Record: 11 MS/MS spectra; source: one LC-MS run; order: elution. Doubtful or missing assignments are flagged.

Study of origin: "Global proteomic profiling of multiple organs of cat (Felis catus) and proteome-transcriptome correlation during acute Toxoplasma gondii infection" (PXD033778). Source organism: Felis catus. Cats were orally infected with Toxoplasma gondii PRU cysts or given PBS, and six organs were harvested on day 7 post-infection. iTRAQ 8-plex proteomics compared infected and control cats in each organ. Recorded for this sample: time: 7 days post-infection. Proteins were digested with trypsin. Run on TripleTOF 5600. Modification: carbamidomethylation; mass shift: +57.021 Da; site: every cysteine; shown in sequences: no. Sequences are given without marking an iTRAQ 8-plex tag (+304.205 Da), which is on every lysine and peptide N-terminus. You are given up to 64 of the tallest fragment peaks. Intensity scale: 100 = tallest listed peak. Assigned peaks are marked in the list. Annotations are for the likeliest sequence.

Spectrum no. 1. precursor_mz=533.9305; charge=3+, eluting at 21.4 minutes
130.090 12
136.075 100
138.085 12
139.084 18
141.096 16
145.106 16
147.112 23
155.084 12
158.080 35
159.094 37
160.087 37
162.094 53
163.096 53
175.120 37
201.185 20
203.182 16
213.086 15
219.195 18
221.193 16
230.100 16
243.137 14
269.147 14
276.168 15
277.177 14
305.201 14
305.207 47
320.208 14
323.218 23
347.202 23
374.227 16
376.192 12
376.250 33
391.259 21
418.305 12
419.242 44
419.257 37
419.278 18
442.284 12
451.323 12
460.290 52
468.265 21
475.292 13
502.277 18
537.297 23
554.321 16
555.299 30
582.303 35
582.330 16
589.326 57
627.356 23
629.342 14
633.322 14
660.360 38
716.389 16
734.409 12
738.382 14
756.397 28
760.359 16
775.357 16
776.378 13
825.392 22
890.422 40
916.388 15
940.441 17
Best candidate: no reliable match

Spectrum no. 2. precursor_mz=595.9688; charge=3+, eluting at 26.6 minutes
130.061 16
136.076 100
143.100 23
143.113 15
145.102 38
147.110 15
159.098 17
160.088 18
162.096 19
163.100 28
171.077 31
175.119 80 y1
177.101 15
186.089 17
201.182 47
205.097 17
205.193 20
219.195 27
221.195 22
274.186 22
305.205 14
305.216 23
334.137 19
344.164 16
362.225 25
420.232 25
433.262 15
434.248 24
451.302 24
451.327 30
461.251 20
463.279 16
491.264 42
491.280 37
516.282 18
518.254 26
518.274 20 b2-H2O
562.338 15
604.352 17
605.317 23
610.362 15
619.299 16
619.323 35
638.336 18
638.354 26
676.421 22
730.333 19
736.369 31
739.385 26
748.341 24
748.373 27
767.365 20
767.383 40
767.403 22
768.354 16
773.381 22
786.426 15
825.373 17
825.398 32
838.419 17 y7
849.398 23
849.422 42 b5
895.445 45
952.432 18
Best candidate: ACQQGVSFTRDGR (less likely)

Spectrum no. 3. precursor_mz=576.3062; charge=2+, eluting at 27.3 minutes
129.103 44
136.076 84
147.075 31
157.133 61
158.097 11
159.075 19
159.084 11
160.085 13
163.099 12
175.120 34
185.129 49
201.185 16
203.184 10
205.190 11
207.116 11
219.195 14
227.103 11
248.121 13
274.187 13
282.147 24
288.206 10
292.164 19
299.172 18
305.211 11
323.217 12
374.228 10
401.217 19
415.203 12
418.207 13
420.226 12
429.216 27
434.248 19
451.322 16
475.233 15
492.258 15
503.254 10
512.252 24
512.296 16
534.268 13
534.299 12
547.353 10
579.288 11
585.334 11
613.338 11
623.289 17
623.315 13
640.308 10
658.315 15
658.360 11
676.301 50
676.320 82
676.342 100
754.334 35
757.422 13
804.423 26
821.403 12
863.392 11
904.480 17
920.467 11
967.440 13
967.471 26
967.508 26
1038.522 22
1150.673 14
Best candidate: unassigned

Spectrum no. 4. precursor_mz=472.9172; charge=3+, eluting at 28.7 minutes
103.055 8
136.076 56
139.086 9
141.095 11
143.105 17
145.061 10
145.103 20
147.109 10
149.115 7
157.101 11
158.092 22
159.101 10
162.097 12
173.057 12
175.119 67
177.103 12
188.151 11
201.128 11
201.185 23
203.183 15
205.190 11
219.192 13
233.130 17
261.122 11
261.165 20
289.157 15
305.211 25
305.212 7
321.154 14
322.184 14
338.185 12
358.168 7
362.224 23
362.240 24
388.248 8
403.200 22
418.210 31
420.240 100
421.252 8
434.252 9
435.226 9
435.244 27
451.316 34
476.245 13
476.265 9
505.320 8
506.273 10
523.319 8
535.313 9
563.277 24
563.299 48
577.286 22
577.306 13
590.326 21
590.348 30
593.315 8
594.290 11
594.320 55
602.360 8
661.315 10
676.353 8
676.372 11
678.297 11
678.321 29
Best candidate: unidentified

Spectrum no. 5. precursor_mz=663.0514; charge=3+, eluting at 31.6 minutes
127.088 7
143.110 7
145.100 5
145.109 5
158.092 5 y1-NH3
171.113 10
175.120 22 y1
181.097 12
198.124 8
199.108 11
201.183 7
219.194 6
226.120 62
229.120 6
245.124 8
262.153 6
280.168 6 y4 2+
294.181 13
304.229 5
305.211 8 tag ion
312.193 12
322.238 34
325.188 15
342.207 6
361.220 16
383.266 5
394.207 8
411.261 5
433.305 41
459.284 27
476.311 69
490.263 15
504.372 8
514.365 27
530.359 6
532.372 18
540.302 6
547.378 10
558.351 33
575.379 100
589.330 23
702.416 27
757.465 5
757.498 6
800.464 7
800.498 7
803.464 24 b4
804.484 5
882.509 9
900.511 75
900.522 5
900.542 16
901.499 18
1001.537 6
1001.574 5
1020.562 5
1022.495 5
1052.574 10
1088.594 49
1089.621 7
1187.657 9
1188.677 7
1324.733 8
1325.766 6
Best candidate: LFTHLRQDLERVR (about even)

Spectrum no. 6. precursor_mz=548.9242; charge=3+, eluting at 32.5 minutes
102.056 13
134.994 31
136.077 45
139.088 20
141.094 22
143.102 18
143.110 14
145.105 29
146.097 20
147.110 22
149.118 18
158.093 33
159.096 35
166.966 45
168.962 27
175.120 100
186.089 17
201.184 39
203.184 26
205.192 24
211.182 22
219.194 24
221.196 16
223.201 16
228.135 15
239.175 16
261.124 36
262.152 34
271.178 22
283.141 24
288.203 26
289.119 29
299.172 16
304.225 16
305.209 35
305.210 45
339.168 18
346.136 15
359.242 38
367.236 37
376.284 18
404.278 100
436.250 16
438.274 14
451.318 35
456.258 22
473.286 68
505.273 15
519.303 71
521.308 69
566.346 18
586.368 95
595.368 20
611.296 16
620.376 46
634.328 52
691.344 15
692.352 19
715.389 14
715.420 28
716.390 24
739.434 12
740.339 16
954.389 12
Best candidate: unknown

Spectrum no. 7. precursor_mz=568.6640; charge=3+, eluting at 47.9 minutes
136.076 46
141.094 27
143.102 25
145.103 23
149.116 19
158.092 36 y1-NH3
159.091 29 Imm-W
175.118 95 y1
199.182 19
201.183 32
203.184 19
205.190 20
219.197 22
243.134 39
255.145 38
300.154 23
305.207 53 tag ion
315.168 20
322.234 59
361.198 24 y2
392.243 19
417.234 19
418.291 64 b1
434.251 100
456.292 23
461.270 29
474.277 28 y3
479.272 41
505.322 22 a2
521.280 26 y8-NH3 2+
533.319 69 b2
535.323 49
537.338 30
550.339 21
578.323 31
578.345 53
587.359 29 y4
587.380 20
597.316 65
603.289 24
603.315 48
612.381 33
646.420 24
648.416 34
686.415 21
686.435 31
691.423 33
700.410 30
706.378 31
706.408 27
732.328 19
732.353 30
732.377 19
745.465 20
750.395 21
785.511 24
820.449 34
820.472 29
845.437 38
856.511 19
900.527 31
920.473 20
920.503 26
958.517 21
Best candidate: LDLLCTPLLWR (more likely than not); or SSVLEALSGVALPR picked at isotope +1 (less likely)
The fragments do not clearly separate these candidates.

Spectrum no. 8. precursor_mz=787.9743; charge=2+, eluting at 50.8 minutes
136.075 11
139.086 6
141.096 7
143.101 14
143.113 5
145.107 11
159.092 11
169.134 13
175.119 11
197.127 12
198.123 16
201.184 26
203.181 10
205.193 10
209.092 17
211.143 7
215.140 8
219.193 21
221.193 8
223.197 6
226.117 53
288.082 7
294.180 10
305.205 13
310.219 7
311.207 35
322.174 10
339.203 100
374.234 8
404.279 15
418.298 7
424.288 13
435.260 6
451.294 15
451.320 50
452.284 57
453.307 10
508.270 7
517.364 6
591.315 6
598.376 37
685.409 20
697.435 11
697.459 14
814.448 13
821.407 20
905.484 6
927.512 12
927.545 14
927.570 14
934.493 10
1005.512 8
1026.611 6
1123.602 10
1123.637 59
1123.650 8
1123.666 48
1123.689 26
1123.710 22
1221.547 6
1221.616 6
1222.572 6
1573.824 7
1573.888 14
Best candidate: not identified

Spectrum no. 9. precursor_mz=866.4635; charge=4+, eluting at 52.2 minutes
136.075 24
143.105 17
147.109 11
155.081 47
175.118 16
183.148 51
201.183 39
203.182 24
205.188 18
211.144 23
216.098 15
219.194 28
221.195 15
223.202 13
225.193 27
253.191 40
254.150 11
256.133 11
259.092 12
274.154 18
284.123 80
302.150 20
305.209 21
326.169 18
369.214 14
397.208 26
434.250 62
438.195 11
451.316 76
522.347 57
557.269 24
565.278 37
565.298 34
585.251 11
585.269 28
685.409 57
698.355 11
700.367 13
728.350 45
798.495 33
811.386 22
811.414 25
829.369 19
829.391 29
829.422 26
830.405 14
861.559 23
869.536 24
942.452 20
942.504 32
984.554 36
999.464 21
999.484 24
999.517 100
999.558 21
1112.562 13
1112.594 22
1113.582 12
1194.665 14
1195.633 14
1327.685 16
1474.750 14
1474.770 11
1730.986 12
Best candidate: unknown

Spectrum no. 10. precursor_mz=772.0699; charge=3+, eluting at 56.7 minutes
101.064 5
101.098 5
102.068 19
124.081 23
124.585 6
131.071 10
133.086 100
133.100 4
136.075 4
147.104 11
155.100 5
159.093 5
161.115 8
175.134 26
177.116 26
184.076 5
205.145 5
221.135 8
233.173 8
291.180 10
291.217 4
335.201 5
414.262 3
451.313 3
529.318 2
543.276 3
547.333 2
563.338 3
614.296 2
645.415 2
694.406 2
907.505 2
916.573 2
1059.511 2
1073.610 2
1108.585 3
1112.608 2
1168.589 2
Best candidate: not identified

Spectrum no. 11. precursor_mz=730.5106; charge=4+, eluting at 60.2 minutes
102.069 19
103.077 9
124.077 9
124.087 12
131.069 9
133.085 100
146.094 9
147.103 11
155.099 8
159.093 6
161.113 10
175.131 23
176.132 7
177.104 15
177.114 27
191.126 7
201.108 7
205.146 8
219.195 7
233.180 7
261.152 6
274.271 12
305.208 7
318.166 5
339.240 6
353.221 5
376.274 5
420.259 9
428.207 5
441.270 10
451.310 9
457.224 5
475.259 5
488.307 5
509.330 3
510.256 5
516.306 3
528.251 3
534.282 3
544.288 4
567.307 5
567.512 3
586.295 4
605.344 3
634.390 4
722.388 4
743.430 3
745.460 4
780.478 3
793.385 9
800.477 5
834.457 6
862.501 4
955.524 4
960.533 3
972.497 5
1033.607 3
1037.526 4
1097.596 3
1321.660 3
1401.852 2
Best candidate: unidentified